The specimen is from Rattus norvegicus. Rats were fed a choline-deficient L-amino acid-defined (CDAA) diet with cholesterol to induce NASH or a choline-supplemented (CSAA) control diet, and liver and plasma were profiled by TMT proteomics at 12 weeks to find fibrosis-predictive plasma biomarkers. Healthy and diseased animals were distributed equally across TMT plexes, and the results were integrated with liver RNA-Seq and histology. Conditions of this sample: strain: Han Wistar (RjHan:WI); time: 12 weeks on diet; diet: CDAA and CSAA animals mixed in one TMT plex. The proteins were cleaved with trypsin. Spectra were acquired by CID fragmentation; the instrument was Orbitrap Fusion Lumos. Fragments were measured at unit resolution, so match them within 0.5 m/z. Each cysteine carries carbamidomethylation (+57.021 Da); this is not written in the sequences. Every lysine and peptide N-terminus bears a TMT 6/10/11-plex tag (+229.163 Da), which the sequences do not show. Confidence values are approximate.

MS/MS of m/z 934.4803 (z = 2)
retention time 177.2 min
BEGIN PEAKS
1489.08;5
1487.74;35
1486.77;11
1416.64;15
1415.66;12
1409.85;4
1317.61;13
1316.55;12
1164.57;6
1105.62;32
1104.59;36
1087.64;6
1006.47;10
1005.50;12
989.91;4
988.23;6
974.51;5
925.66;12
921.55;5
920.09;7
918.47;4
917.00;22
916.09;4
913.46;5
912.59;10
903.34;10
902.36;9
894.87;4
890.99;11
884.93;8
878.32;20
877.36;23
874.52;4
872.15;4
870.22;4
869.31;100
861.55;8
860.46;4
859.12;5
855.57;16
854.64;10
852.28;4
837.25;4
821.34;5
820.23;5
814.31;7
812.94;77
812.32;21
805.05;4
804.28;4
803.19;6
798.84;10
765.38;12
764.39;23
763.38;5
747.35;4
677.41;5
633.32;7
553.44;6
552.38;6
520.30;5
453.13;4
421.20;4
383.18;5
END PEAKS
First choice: TESASGDQVPDVAHLL
Estimated probability: 0.99
Molecular formula: C77[13C]4H131N20[15N]O29
Calculated monoisotopic mass: 1866.9526 Da
Share of listed intensity explained: 40%
Cleavages seen: 8 of 15
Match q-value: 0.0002
Source protein: Sterol 26-hydroxylase, mitochondrial (Cyp27a1, P17178)
Position in protein: 196-211
Measured neutral mass: 1866.946 Da
Assignments: 453.13 y4 | 552.38 y5 | 764.39 y7 | 877.36 b7 | 1005.50 b8 | 1104.59 b9 | 1316.55 b11 | 1415.66 b12 | 1486.77 b13 | 812.32 b14^2 | 869.31 b15^2 | 747.35 y7-NH3 | 974.51 y9-NH3 | 1087.64 b9-NH3 | 677.41 a5 | 925.66 precursor-H2O^2 | 765.38 y7+i